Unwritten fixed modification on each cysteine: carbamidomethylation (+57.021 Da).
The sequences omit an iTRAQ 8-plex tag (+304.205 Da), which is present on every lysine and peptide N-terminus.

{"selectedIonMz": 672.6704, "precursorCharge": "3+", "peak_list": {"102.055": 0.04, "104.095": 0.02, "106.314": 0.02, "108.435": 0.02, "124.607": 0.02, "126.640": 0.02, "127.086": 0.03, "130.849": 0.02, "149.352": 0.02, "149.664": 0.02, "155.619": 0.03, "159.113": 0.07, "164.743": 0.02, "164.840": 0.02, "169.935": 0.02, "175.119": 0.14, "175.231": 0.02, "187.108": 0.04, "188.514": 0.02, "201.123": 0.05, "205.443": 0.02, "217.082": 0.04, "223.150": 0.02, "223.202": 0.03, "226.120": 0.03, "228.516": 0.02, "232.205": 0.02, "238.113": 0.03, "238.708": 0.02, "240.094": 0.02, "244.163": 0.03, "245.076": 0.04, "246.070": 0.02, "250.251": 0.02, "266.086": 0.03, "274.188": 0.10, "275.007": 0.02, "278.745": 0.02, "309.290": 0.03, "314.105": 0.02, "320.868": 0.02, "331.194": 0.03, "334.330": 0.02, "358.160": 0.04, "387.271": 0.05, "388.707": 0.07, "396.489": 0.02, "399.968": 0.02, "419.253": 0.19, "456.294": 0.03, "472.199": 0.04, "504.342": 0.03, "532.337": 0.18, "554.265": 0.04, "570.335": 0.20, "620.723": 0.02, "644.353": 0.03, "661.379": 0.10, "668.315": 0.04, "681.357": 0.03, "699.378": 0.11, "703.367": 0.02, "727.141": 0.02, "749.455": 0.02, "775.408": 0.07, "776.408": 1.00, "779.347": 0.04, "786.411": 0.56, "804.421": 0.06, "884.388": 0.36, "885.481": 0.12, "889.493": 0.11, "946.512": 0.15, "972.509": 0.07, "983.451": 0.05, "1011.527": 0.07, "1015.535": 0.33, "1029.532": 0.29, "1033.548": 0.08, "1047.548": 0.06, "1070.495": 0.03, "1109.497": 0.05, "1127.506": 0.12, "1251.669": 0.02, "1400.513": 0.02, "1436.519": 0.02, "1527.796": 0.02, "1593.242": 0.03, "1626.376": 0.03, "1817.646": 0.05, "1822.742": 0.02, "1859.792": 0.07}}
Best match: NLEDIGSVSENS[Phospho]LVR 99%
PTMs: phosphorylation on S12
Molecular formula: C74[13C]7H139N23[15N]O33P
Calculated mass: 2014.9879 Da
Precursor mass error: +0.7 ppm
Explained intensity: 74%
Bond coverage: 13 of 14
Measured neutral mass: 2014.989 Da
Marked peaks: 102.055 [E immonium], 159.113 [int. SV-CO], 175.119 [y1], 187.108 [int. SV], 217.082 [int. SE], 245.076 [int. ED], 274.188 [y2], 358.160 [int. LED], 387.271 [y3], 419.253 [b1], 456.294 [y4-H3PO4], 504.342 [a2], 532.337 [b2], 554.265 [y4], 570.335 [y5-H3PO4], 644.353 [b3-NH3], 661.379 [b3], 668.315 [y5], 699.378 [y6-H3PO4], 776.408 [b4], 779.347 [y6-H2O], 786.411 [y7-H3PO4], 884.388 [y7], 885.481 [y8-H3PO4], 889.493 [b5], 946.512 [b6], 972.509 [y9-H3PO4], 983.451 [y8], 1015.535 [b7-H2O], 1029.532 [y10-H3PO4], 1033.548 [b7], 1070.495 [y9], 1109.497 [y10-H2O], 1127.506 [y10]

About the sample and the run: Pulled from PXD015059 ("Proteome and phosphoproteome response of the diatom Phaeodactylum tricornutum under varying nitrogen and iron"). Organism(s): Phaeodactylum tricornutum. Conditions of this sample: material: cells; fraction: fraction 2. Mass spectrometer used: LTQ Orbitrap Velos.